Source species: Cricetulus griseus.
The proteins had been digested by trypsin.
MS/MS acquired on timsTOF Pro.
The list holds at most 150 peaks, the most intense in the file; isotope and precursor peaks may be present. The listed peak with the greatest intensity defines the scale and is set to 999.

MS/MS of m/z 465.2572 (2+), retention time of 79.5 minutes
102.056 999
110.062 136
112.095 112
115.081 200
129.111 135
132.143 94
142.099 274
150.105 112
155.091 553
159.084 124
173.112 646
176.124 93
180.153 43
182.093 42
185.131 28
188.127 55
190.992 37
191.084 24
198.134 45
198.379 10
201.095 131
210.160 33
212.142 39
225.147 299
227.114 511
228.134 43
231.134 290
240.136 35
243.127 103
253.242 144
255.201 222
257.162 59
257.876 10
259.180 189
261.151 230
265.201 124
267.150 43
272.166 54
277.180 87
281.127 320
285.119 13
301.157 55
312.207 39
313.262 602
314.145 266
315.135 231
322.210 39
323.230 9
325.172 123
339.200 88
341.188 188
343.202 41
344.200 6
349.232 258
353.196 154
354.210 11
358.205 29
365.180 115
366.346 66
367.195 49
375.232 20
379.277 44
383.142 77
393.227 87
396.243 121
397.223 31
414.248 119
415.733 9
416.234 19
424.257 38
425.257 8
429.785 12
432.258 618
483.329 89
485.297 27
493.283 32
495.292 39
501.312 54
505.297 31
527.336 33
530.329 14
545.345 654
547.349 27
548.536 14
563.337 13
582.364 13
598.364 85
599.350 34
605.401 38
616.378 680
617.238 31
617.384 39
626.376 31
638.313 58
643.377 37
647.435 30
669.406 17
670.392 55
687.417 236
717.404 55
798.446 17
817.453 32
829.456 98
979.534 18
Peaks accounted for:
m/z 375.232: y3+
m/z 432.258: y4+
m/z 545.345: y5+
m/z 616.378: y6+
m/z 687.417: y7+
m/z 257.162: y2-NH3+
m/z 358.205: y3-NH3+
m/z 414.248: y4-H2O+
m/z 527.336: y5-H2O+
m/z 598.364: y6-H2O+
m/z 599.350: y6-NH3+
m/z 669.406: y7-H2O+
m/z 670.392: y7-NH3+
m/z 798.446: y8-H2O+
m/z 638.313: b7-H2O+
m/z 102.056: imm. E
m/z 132.143: reporter
m/z 617.384: y6+ isotope
Potential peptides:
  [Acetyl]-AEAALGTVR [0.99]
Mods: acetylation on the N-terminus
Precursor mass error: +2.2 ppm
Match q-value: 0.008
Source protein: Bifunctional peptidase and (3S)-lysyl hydroxylase JMJD7 (Jmjd7, G3H0Z2)
Neutral mass: 928.500 Da